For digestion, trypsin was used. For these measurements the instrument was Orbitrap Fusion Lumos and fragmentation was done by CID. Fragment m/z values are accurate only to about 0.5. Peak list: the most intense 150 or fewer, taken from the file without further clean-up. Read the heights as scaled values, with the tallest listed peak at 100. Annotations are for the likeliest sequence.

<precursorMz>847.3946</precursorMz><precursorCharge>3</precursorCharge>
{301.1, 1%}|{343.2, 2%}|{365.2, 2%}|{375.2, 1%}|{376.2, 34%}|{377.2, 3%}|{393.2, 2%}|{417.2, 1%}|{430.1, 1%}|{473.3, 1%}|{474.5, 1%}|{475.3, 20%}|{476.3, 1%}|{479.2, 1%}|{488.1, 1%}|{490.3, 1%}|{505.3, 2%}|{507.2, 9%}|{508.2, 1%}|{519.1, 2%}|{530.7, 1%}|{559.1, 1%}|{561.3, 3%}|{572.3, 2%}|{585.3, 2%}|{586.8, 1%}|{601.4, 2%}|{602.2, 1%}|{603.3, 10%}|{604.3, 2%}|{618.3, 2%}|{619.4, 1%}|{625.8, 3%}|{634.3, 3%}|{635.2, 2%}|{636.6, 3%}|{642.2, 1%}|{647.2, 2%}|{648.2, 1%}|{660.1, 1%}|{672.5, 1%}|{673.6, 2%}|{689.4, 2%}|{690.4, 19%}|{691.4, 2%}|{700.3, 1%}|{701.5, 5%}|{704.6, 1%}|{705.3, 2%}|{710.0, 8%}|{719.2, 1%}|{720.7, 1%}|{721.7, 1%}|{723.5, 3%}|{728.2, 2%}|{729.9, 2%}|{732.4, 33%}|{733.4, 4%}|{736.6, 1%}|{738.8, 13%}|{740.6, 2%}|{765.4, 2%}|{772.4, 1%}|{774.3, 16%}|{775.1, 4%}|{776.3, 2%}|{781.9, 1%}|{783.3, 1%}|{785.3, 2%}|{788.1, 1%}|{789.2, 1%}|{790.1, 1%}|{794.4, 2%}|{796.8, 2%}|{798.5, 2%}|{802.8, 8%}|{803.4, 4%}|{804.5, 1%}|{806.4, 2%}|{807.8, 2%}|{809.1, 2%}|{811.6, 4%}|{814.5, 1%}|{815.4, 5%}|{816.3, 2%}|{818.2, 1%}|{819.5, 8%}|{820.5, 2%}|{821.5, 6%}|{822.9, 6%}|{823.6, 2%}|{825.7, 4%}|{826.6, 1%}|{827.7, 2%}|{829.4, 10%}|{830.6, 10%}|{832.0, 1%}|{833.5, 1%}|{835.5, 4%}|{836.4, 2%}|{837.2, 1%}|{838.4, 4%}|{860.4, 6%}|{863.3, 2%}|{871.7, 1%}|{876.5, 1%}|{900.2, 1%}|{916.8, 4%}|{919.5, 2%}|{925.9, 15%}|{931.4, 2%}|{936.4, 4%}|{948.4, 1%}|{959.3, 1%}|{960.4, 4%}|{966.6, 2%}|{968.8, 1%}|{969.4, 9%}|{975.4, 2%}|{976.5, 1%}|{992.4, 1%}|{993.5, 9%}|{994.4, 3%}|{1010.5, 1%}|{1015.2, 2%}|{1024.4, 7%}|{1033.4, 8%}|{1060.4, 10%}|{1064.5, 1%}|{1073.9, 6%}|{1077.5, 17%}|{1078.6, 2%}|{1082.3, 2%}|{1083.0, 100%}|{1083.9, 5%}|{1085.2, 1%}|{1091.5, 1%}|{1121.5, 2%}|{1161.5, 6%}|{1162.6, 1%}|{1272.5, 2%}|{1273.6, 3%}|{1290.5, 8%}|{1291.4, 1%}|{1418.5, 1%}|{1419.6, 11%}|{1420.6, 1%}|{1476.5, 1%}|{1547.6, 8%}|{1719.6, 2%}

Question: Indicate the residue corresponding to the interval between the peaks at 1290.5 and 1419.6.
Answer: Delta = 129.1; match: glutamate (E) (residue mass 129.0).

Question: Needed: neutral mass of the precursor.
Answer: The expression (m/z − 1.00728) × 3 evaluates to 2539.162 Da.

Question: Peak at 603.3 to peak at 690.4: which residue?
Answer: Observed difference: 87.1. Matching residue: serine (S). Residue mass: 87.0.

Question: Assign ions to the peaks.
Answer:
376.2: y1
377.2: y1 isotope
475.3: y2
476.3: y2 isotope
561.3: y9^2+
572.3: b4
603.3: y3
604.3: y3 isotope
625.8: y10^2+
690.4: y4
691.4: y4 isotope
729.9: b12-H2O^2+
738.8: b12^2+
765.4: b13-H2O^2+
774.3: b13^2+
802.8: b14^2+
803.4: y5-H2O
804.5: y5-H2O isotope
821.5: y5
860.4: b15^2+
916.8: b16-H2O^2+
925.9: b16^2+
931.4: b7
936.4: y6
960.4: b17-H2O^2+
969.4: b17^2+
975.4: y7-H2O
976.5: y7-H2O isotope
993.5: y7
994.4: y7 isotope
1024.4: b18-H2O^2+
1033.4: b18^2+
1060.4: b8
1073.9: b19-H2O^2+
1083.0: b19^2+
1121.5: y9
1161.5: b9
1162.6: b9 isotope
1272.5: b10-H2O
1290.5: b10
1291.4: b10 isotope
1419.6: b11
1420.6: b11 isotope
1547.6: b13

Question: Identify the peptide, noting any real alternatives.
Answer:
1) (tmt)-IGDGEDDETEEGAGDMSQVK(tmt) 0.99

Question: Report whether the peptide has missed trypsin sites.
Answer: No.

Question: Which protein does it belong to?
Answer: C-Jun-amino-terminal kinase-interacting protein 3 (MAPK8IP3, Q9UPT6), residues 1296 to 1315.

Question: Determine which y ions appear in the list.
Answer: y1, y2, y3, y4, y5, y6, y7, y9 and y10.